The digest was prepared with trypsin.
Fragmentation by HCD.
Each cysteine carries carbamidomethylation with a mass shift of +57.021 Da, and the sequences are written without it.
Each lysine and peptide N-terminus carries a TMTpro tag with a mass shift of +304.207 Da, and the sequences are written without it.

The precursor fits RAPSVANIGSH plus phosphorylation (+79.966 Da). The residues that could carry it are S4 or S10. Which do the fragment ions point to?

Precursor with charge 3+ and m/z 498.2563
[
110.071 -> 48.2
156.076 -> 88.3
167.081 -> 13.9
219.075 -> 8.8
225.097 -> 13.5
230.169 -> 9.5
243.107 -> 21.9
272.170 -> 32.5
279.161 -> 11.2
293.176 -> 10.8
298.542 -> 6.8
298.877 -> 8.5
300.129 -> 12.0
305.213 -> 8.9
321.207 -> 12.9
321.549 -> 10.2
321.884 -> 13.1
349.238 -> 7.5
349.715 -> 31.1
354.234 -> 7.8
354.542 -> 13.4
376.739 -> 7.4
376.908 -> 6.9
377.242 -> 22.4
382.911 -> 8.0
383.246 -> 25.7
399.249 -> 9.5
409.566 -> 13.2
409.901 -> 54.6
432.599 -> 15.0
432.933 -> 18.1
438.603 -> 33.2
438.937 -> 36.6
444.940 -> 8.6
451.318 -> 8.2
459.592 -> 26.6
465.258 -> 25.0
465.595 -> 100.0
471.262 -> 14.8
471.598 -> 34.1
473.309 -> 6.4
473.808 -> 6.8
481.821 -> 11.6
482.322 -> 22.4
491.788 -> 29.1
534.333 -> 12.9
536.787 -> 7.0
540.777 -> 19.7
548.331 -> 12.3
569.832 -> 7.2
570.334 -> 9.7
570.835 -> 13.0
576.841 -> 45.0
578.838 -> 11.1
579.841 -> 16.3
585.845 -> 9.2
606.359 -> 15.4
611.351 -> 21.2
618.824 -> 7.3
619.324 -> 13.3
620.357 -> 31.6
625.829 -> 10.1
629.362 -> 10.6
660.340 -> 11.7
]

Agreement with y2 at 243.107, y3 at 300.129 and b7 2+ at 540.777 is found for S4 but not for S10. The peptide is RAPS[+79.9663]VANIGSH; the site is S4.

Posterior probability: 0.99
Peaks accounted for: 110.071 imm H | 156.076 y1 | 225.097 y2-H2O | 243.107 y2 | 300.129 y3 | 305.213 tag ion | 349.715 b4-H3PO4 2+ | 399.249 b5-H3PO4 2+ | 465.595 prec-H3PO4 3+ | 491.788 b7-H3PO4 2+ | 540.777 b7 2+ | 548.331 b8-H3PO4 2+ | 576.841 b9-H3PO4 2+ | 620.357 b10-H3PO4 2+ | 625.829 b9 2+ | 660.340 b10-H2O 2+